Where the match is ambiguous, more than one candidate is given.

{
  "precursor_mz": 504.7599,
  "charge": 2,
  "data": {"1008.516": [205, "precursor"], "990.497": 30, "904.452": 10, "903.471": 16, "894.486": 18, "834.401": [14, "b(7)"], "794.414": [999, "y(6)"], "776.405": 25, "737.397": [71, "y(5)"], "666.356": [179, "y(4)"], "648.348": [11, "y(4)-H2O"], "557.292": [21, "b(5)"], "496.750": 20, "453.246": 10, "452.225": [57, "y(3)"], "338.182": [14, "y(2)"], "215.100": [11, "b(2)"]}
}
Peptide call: DVGAK[hydroxyisobutyryl]NYR (strong)
Modified residues: hydroxyisobutyrylation on K5
Chemical formula: C43H69N13O15
Monoisotopic mass: 1007.5036 Da
Error: +1.6 ppm
Intensity explained: 92%
Cleavages seen: 6 of 7
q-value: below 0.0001
Protein match: Phenylalanine--tRNA ligase beta subunit (Farsb, Q9WUA2)
Residues: 488-495
Protein's organism: Mus musculus
Neutral mass: 1007.505 Da

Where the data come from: The sample was prepared from Mus musculus. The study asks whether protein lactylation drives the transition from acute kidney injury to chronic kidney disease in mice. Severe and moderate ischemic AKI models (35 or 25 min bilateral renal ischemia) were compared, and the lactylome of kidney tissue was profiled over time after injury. Conditions of this sample: material: kidney. The digest was prepared with trypsin. Spectra from timsTOF Pro. Charge deconvolution was applied to those fragments whose charge was readable.